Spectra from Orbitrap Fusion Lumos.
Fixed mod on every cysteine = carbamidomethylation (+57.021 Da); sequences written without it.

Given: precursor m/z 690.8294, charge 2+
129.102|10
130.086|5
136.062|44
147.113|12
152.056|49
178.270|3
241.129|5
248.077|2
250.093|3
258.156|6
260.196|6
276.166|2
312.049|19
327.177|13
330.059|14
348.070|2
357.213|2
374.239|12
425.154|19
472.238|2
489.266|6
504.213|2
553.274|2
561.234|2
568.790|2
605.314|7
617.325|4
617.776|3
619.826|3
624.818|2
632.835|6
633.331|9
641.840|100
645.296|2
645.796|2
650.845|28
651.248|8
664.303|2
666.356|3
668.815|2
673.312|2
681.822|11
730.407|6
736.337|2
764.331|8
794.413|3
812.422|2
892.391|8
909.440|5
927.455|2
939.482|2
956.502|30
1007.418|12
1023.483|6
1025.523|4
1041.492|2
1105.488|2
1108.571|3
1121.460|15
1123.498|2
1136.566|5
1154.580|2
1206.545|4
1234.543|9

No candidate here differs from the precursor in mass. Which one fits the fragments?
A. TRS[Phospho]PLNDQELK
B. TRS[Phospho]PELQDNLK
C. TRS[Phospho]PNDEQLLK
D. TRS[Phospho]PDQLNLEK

B; TRS[Phospho]PELQDNLK.

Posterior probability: 99%
Identified fragments: y1 (147.11), y2 (260.20), y3 (374.24), y4 (489.27), y5 (617.33), y6 (730.41), y8 (956.50), y9 (1123.50), b2 (258.16), b3 (425.15), b5 (651.25), b6 (764.33), b7 (892.39), b8 (1007.42), b8++ (504.21), b9 (1121.46), b9++ (561.23), b10 (1234.54), b10++ (617.78), y1-H2O (129.10), y1-NH3 (130.09), y3-NH3 (357.21), y4-NH3 (472.24), y8-NH3 (939.48), y9-H3PO4 (1025.52), y9-H2O (1105.49), b2-NH3 (241.13), b3-H3PO4 (327.18), b5-H3PO4 (553.27), b6-H3PO4 (666.36), b7-H3PO4 (794.41), b8-H3PO4 (909.44), b9-H3PO4 (1023.48), b10-H3PO4 (1136.57), b10-H3PO4++ (568.79), a6 (736.34), a10 (1206.55), precursor-H3PO4++ (641.84), precursor-H2O++ (681.82)